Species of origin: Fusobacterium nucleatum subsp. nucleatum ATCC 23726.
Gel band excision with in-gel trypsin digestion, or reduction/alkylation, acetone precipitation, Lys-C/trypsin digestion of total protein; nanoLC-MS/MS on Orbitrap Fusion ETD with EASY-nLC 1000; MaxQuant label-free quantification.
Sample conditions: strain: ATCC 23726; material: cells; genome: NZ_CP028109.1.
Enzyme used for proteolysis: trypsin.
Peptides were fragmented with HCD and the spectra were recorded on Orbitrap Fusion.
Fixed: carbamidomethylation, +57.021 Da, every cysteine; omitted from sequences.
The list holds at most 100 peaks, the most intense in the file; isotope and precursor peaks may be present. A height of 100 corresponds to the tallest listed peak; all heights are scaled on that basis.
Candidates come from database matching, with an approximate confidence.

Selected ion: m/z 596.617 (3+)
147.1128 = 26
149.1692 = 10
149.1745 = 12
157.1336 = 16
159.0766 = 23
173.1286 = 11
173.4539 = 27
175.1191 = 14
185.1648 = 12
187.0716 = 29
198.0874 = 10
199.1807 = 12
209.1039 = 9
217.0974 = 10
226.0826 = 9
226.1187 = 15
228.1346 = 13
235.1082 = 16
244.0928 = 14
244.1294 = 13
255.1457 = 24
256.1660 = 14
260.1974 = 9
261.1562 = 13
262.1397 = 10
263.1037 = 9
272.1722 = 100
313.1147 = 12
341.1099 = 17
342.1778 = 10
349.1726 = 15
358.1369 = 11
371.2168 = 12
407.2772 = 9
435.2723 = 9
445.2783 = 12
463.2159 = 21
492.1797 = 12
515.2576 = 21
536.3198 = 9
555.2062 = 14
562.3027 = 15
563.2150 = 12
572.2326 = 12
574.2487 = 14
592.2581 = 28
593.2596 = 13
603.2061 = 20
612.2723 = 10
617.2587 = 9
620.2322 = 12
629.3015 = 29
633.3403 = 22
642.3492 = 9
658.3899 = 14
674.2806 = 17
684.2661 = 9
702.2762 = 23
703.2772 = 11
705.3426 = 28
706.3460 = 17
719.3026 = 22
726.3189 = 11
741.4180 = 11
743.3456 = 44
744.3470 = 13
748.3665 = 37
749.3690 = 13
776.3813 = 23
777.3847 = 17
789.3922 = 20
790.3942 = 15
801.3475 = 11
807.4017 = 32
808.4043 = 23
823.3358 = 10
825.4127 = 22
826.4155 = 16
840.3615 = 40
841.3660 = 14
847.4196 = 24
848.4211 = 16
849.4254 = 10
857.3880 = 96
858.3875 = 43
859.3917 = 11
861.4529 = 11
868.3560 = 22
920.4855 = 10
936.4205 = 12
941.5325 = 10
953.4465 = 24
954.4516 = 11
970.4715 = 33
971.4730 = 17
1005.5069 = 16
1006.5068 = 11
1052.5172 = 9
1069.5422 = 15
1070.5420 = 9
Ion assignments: y(1) +R at 175.1191, y(2) +P at 272.1722, y(4) +NE at 515.2576, y(5) +N at 629.3015, y(6) +N at 743.3456, y(7) +N at 857.3880, y(8) +I at 970.4715, y(9) +V at 1069.5422, b(2) +FD at 263.1037, b(5) +DNA at 563.2150, b(6) +G at 620.2322, b(7) +V at 719.3026, y(2)-NH3 at 255.1457, y(5)-NH3 at 612.2723, y(6)-NH3 at 726.3189, y(7)-NH3 at 840.3615, y(8)-NH3 at 953.4465, y(9)-NH3 at 1052.5172, b(6)-NH3 at 603.2061, b(7)-NH3 at 702.2762, b(8)-NH3 at 801.3475, a(2) at 235.1082, int(AGV) at 228.1346, int(GVV) at 256.1660, int(INN) at 342.1778, int(NNE) at 358.1369, b(7)-NH3 13C at 703.2772, y(6) 13C at 744.3470, y(7)-NH3 13C at 841.3660, y(7) 13C at 858.3875, y(7) 13C2 at 859.3917, y(8)-NH3 13C at 954.4516, y(8) 13C at 971.4730, y(9) 13C at 1070.5420
First choice: FDDNAGVVINNNNEPR
Estimated confidence: firm, 99%
Modifications: none
Formula: C74H114N24O28
Share of listed intensity explained: 43%
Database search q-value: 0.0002
From protein: Large ribosomal subunit protein uL14 (rplN, Q8RIG5)
Species: Fusobacterium nucleatum
Order not fixed by the main ion series: F1-D2, D3-A5, N13-E14
Probable co-eluting peptide: IIAHTDSSIAAIENSDK, charge 3, m/z 595.64; its peaks: y(1) at 147.1128, y(2) at 262.1397, y(3) at 349.1726, b(4) at 435.2723, y(4) at 463.2159, b(5) at 536.3198, y(5) at 592.2581, y(6) at 705.3426, y(7) at 776.3813, b(8) at 825.4127, y(8) at 847.4196